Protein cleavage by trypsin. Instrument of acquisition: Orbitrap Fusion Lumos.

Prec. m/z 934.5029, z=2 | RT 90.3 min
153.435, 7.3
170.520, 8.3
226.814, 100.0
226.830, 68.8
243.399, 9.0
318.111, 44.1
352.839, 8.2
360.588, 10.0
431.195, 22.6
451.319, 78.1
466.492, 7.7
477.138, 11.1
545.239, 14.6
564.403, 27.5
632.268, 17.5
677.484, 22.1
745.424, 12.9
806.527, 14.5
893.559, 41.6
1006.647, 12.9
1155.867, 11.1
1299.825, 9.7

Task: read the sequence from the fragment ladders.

The precursor at m/z 934.5029, charge 2+, has a neutral mass of 1866.991 Da.

Reading the y ions from the C-terminus, with water plus a proton (19.018) as the start:
y1 451.319: +432.301 = K(+304.21)
y2 564.403: +113.084 = L/I
y3 677.484: +113.081 = L/I
y4 806.527: +129.043 = E
y5 893.559: +87.032 = S
y6 1006.647: +113.088 = L/I
Going from the last y ion to the whole peptide (MH+): 861.35 = a gap, left open

b series, read from the N-terminus, starting from a proton (1.007):
b2 318.111: +317.104 = a gap that may be M + W (this step gives no order)
b3 431.195: +113.084 = L/I
b4 545.239: +114.044 = N
b5 632.268: +87.029 = S

b 632.268 plus y 1006.647 differs from the neutral mass plus two protons by 230.09 = a gap that may be E + T, or M + V (this step gives no order)

Reading, N- to C-terminus: <gap 317.104>LNS<gap 230.09>LSELLK[TMTpro] (unresolved stretches are given as masses). Leu and Ile weigh the same, so both are written L.

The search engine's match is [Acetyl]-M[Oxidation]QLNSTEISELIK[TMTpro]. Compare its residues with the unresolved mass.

317.104 = [Acetyl]-M[Oxidation]Q (calculated 317.105)
230.09 = TE (calculated 230.090)
Peptide mass: 1866.993 Da (calculated).

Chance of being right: 0.99
Peak annotations: [(451.319, "y1"), (318.111, "b2"), (893.559, "y5"), (564.403, "y2"), (431.195, "b3"), (677.484, "y3"), (632.268, "b5"), (545.239, "b4"), (806.527, "y4"), (1006.647, "y6")]